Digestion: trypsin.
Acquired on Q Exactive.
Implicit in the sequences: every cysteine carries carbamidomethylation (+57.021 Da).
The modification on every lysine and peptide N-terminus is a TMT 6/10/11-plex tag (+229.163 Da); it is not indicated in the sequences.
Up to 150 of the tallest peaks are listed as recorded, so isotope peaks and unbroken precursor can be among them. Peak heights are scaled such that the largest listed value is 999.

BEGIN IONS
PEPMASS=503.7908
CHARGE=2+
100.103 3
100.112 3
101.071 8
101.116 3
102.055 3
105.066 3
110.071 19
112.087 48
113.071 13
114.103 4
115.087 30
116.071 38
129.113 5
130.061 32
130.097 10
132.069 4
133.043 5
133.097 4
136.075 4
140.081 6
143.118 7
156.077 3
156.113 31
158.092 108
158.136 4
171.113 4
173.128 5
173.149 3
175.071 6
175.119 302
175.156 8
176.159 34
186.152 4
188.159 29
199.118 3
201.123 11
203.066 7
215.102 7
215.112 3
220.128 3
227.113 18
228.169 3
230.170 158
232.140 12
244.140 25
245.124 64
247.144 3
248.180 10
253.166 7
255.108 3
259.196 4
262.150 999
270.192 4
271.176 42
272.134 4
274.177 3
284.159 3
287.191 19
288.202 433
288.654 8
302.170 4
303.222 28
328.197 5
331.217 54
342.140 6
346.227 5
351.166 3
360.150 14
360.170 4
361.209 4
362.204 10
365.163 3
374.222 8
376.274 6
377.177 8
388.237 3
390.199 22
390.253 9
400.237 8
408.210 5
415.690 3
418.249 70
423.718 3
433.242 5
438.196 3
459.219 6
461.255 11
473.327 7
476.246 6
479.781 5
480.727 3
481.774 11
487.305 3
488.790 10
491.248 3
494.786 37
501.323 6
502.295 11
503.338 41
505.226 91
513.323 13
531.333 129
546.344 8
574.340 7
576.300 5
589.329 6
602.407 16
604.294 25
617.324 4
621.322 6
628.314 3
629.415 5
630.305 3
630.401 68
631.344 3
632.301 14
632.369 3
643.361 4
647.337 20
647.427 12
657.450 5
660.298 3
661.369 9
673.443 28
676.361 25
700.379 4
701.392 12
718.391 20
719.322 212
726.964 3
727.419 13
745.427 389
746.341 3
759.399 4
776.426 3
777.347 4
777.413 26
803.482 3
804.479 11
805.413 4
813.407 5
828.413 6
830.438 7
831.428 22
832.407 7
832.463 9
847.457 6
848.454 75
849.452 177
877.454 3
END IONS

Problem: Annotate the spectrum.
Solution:
y2	262.150
b5	745.427
y1	175.119
cleaved tag	230.170
b3	531.333
y1-NH3	158.092
b2	418.249
b4	630.401
y2-NH3	245.124
b1	331.217
imm R-NH3	112.087
parent-H2O 2+	494.786
a1	303.222
y2-H2O	244.140
y6	676.361
a4	602.407
y3-NH3	360.150
b3-H2O	513.323
b5-H2O	727.419
int. SL	201.123
b6	832.463
a2	390.253
y3	377.177
b2-H2O	400.237
int. DS	203.066
int. VD	215.102
y4	476.246
int. DS-CO	175.071
y5	589.329
y4-NH3	459.219
int. SL-CO	173.128
imm R	129.113

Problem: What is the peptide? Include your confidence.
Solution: TSLVDSR
Confidence: firm

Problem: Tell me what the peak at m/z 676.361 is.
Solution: The annotation at m/z 676.361 is y6, which stands for the last 6 residues (SLVDSR), charge 1+.